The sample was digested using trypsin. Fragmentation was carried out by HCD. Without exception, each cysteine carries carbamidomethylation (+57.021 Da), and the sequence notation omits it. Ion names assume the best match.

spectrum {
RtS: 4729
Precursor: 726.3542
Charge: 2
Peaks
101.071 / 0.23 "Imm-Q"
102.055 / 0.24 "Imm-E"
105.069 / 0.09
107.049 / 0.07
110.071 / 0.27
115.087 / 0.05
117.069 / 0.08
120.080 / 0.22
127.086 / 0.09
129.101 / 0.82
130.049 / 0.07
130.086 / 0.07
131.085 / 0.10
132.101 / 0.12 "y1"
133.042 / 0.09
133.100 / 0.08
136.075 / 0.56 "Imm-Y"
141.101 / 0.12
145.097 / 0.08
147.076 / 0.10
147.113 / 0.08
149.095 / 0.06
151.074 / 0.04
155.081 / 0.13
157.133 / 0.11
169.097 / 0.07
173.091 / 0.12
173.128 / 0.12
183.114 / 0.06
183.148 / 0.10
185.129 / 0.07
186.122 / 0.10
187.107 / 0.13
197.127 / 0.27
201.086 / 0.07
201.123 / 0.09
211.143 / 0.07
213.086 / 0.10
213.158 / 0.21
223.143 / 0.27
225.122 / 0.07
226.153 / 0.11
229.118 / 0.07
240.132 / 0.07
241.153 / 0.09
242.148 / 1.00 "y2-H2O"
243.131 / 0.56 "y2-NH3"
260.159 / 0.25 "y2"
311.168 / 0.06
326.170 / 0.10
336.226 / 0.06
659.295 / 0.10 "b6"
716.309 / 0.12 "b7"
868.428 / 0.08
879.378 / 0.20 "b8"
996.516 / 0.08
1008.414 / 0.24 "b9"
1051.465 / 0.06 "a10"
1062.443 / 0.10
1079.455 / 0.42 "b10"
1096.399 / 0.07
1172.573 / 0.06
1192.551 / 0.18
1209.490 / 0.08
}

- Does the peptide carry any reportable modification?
  None to report.

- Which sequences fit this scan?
  KTAENDGYEAIQL
ID confidence: 99%

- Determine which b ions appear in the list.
  b6, b7, b8, b9 and b10.

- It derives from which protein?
  Large ribosomal subunit protein uL3 (rplC, P42920), residues 39 to 51.

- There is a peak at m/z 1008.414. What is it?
  The peak at m/z 1008.414 is b9: the first 9 residues (KTAENDGYE), charge 1+.

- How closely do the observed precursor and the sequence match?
  That is an error of -0.1 ppm, since the calculated m/z is 726.3543.